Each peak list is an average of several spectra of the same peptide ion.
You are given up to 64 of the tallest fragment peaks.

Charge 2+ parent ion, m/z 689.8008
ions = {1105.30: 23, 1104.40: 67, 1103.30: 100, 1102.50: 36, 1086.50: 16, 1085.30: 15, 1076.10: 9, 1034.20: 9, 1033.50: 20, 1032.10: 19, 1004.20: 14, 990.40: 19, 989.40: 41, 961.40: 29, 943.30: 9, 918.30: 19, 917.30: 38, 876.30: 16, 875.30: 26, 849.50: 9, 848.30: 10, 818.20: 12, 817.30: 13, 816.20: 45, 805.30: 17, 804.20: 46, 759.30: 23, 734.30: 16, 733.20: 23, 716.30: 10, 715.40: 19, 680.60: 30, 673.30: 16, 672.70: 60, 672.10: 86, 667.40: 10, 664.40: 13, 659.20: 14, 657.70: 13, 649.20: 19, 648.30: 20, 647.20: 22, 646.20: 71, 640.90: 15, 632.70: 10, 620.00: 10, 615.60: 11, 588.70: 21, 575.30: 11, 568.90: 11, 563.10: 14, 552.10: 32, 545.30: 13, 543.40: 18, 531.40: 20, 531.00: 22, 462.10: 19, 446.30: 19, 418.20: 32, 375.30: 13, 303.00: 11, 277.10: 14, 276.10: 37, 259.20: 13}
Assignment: FQADTGIDIDM(+15.99)H - high, 99%
Modified residues: oxidation on M11; Molecular formula: C58H87N15O22S; Theoretical neutral mass: 1377.5871 Da; Explained intensity: 46%
Peak annotations:
259.20 b2-NH3
276.10 b2
303.00 y2
418.20 y3
462.10 b4
531.00 y4
545.30 b5-H2O
552.10 y10++
563.10 b5
646.20 y5
647.20 y5 isotope
680.60 p-H2O++
733.20 b7
759.30 y6
816.20 y7
817.30 y7 isotope
848.30 b8
917.30 y8
918.30 y8 isotope
943.30 b9-H2O
961.40 b9
1103.30 y10
1104.40 y10 isotope

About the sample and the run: This one is from Escherichia coli. Fragmentation | CID. Fragment tolerance: 0.5 m/z.